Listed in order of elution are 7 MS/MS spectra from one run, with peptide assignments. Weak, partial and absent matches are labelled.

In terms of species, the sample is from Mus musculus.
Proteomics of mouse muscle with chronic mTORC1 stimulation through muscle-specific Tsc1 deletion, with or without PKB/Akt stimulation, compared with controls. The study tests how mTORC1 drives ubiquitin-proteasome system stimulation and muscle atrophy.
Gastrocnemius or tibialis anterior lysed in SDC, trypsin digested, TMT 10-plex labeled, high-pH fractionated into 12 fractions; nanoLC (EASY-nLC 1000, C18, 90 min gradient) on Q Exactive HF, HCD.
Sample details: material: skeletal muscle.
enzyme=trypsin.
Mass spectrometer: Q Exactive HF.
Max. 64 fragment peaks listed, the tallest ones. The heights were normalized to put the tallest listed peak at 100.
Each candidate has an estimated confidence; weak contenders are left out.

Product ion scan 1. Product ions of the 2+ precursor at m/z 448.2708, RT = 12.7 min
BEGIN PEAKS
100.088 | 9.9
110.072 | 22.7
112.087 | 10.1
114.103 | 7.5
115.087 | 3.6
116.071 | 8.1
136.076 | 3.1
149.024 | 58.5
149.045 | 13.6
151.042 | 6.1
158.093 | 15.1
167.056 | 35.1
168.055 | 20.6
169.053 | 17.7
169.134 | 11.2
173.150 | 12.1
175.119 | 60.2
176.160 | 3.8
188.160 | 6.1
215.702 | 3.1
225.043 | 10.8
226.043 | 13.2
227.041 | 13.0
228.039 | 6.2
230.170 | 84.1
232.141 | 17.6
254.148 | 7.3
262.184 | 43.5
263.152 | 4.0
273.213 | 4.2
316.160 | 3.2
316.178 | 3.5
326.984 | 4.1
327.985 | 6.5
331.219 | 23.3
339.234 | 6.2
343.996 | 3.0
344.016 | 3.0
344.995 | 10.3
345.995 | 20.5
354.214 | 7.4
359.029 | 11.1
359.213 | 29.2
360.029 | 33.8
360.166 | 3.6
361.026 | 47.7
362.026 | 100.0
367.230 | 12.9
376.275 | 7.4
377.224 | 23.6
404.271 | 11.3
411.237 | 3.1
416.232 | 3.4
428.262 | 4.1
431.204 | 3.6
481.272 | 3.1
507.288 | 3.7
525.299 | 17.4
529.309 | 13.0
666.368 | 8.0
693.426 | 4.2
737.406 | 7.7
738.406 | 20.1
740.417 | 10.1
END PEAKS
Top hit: no confident match

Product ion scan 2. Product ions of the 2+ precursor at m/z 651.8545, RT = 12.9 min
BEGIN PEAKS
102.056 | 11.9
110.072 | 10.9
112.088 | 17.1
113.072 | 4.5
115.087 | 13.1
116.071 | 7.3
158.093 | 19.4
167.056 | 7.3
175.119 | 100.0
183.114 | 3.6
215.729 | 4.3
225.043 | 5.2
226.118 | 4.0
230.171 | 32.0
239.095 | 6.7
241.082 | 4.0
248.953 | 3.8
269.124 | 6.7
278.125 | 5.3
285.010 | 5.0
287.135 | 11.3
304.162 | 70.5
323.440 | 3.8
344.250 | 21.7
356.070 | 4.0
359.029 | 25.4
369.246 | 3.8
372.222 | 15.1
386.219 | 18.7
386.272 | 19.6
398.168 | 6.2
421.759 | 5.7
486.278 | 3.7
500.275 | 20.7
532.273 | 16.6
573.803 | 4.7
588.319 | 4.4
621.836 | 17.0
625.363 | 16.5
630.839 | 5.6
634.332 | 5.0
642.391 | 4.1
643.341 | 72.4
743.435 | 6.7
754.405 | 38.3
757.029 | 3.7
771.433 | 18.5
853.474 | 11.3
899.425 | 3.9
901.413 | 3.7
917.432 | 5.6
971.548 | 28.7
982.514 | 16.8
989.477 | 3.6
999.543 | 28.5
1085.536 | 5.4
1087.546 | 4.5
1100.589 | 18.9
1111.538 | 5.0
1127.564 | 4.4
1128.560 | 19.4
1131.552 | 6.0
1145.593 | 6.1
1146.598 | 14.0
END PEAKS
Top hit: (+229.16)-RQQEVEER - about even, 55%
Annotated peaks: y(1) (175.119) | parent-NH3^2+ (643.341) | y(2) (304.162) | b(4)-NH3 (754.405) | tag ion (230.171) | a(6) (971.548) | b(6) (999.543) | b(6)^2+ (500.275) | b(1) (386.272) | y(1)-NH3 (158.093) | b(4)^2+ (386.219) | b(4) (771.433) | R-NH3 immonium (112.088) | b(6)-NH3 (982.514) | y(4) (532.273) | b(3)-NH3 (625.363) | E immonium (102.056) | y(2)-NH3 (287.135) | b(5)-NH3 (853.474) | a(4) (743.435) | y(7) (917.432) | b(3) (642.391) | y(7)-H2O (899.425)

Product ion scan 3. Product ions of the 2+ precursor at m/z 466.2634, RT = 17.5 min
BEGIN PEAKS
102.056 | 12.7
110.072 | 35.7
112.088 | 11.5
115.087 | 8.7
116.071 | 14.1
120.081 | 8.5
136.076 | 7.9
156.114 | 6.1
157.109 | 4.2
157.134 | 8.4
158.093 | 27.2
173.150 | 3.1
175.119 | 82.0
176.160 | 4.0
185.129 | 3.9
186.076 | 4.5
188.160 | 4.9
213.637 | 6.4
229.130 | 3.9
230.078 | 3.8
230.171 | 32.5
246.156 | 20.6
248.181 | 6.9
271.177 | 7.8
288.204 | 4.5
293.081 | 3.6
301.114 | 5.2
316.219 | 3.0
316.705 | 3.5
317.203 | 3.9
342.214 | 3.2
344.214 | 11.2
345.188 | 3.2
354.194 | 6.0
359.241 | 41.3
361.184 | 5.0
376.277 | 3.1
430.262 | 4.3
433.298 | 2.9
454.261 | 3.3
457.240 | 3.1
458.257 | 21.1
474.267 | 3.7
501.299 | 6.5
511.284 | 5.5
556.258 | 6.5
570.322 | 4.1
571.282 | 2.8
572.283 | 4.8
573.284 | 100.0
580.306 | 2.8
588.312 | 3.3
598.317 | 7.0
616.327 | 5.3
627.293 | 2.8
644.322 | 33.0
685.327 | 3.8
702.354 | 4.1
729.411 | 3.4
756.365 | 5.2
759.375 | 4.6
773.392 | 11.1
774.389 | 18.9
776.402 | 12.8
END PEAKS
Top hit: no reliable match

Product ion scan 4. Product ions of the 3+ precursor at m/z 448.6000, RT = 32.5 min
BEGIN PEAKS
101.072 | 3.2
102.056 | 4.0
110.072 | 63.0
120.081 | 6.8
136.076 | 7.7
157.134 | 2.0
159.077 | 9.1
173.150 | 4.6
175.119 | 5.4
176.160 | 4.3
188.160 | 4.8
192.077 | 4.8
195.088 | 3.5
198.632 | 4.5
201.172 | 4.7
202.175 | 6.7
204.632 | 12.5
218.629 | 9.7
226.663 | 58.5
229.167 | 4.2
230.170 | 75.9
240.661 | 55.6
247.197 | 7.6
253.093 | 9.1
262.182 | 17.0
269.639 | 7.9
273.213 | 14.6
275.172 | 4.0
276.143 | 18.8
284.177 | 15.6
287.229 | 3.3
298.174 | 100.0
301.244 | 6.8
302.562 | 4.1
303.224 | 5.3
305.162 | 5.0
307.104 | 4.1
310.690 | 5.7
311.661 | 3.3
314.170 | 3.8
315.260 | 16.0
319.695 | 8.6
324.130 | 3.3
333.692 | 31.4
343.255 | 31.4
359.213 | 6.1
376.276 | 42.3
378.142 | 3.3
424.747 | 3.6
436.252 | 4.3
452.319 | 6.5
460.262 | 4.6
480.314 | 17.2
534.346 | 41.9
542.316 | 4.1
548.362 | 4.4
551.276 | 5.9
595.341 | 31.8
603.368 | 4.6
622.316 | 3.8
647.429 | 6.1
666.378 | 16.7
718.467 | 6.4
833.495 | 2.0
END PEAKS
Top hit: not identified

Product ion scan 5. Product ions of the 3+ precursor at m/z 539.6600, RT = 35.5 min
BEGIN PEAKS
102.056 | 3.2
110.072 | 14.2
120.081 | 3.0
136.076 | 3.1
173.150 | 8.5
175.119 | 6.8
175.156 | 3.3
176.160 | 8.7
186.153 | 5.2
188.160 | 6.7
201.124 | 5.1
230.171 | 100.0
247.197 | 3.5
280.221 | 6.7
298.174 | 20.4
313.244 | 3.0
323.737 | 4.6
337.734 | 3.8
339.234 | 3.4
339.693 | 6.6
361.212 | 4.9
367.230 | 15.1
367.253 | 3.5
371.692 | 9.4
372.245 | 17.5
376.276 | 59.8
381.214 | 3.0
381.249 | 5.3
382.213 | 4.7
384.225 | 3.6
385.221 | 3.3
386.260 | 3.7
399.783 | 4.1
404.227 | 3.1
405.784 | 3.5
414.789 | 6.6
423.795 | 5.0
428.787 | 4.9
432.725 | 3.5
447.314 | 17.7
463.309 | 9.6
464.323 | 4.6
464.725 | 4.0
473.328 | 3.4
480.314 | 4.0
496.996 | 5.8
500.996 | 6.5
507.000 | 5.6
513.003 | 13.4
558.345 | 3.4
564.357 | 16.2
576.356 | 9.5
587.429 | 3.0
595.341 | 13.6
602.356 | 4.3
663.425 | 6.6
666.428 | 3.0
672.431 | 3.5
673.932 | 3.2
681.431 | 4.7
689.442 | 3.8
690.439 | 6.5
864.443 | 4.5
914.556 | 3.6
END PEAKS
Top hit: unassigned

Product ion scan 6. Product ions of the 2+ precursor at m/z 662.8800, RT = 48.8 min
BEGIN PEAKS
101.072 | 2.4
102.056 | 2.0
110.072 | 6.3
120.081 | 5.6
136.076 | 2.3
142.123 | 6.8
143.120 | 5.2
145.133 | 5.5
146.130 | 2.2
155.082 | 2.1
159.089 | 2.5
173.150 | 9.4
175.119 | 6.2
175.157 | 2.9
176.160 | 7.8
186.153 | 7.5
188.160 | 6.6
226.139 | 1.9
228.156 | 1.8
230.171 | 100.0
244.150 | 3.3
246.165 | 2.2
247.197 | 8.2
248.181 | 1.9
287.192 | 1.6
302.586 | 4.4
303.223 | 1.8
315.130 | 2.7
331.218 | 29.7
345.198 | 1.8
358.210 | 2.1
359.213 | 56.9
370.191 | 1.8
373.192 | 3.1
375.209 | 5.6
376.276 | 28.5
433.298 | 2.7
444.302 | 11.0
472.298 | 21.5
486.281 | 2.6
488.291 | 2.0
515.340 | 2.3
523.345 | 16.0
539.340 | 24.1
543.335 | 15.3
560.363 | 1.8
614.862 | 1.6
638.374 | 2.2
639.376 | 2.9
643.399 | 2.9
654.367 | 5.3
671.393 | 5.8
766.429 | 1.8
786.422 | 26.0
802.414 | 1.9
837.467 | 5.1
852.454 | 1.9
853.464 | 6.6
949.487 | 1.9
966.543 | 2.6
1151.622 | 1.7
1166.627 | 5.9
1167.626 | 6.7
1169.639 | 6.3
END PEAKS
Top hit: none found

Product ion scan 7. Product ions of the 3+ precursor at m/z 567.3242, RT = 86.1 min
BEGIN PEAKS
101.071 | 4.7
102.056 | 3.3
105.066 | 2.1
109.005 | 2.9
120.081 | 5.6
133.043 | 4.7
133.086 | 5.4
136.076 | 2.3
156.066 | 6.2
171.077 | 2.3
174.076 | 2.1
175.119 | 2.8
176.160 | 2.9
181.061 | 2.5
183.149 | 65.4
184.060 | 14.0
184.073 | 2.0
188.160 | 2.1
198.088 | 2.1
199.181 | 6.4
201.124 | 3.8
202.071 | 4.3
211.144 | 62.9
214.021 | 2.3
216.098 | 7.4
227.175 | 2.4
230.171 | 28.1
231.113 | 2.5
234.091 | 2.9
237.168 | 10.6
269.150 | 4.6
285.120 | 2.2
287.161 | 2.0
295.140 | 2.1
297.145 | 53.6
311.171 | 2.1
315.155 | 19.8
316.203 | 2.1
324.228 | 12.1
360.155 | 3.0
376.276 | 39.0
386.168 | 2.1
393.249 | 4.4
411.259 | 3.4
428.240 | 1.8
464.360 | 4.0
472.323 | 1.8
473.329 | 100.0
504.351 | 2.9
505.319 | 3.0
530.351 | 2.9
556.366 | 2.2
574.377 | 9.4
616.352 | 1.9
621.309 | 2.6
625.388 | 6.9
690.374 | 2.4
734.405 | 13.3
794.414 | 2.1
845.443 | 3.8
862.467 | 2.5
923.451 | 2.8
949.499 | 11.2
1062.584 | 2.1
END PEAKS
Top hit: unidentified